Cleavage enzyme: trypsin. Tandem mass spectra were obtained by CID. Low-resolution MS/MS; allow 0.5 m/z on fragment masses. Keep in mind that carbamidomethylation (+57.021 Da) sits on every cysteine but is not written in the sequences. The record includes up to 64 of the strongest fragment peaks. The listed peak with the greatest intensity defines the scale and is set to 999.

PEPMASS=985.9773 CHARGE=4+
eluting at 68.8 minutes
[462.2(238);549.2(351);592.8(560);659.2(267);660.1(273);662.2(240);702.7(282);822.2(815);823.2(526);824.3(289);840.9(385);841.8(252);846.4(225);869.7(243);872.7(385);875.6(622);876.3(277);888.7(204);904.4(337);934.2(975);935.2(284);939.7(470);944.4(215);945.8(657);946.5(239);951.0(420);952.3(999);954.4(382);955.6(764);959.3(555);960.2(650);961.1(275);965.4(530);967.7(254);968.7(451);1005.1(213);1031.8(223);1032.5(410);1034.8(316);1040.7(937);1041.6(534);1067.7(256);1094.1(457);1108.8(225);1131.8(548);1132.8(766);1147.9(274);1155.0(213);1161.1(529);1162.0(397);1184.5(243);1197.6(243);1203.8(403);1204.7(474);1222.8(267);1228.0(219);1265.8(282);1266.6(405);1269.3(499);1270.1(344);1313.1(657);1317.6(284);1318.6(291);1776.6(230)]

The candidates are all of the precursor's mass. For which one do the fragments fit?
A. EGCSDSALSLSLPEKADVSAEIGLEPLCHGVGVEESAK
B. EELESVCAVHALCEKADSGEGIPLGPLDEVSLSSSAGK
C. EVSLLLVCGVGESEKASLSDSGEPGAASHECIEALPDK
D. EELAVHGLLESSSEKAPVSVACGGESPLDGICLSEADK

Select D (EELAVHGLLESSSEKAPVSVACGGESPLDGICLSEADK).

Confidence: 0.99
Ions assigned:
m/z 462.2: y4
m/z 549.2: y5
m/z 659.2: y12++
m/z 662.2: y6
m/z 822.2: y7
m/z 823.2: y7 isotope
m/z 840.9: b16++
m/z 846.4: b25+++
m/z 875.6: b26+++
m/z 904.4: y17++
m/z 944.4: b9-H2O
m/z 945.8: b28+++
m/z 951.0: y28+++
m/z 1032.5: b20++
m/z 1040.7: b31+++
m/z 1067.7: b21++
m/z 1094.1: b32+++
m/z 1131.8: b33+++
m/z 1147.9: b22++
m/z 1203.8: b35+++
m/z 1204.7: b24++
m/z 1265.8: b12 or b37+++
m/z 1269.3: b25++
m/z 1313.1: b26++
m/z 1317.6: y12
m/z 1318.6: y12 isotope
m/z 1776.6: y35-H2O++